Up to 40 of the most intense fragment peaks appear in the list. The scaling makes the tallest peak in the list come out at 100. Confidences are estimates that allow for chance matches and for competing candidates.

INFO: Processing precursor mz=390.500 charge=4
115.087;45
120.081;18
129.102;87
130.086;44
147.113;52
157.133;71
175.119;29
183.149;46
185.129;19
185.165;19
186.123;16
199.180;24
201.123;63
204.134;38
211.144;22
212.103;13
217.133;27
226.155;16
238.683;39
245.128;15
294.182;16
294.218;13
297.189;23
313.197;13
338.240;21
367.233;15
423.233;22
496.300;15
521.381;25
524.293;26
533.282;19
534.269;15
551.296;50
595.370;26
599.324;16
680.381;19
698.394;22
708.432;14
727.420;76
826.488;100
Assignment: PKPIIAIVGRPNVGK
Conf.: strong, 90%
Mods: none | Elemental formula: C72H127N21O17 | Matched intensity: 35% | Bonds covered: 5 of 14 | Taxon: Priestia megaterium | Neutral mass: 1557.971 Da | Order not fixed by the main ion series: P1-K2, P3-I7, G9-V13
Ion assignments:
115.087;45 [unknown]
120.081;18 [unknown]
129.102;87 [y1-H2O]
130.086;44 [y1-NH3]
147.113;52 [y1]
157.133;71 [unknown]
175.119;29 [unknown]
183.149;46 [unknown]
185.129;19 [unknown]
185.165;19 [unknown]
186.123;16 [y2-H2O]
199.180;24 [unknown]
201.123;63 [unknown]
204.134;38 [y2]
211.144;22 [unknown]
212.103;13 [unknown]
217.133;27 [unknown]
226.155;16 [b2]
238.683;39 [unknown]
245.128;15 [unknown]
294.182;16 [unknown]
294.218;13 [unknown]
297.189;23 [unknown]
313.197;13 [internal-VGR]
338.240;21 [unknown]
367.233;15 [unknown]
423.233;22 [unknown]
496.300;15 [unknown]
521.381;25 [unknown]
524.293;26 [unknown]
533.282;19 [unknown]
534.269;15 [unknown]
551.296;50 [unknown]
595.370;26 [unknown]
599.324;16 [unknown]
680.381;19 [unknown]
698.394;22 [unknown]
708.432;14 [unknown]
727.420;76 [y7]
826.488;100 [y8]

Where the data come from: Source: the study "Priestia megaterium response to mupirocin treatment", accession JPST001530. Material from Priestia megaterium NBRC 15308 = ATCC 14581 was analysed. Conditions of this sample: strain: NBRC 15308 (ATCC 14581). Proteins were cut into peptides with trypsin. Spectra from Q Exactive.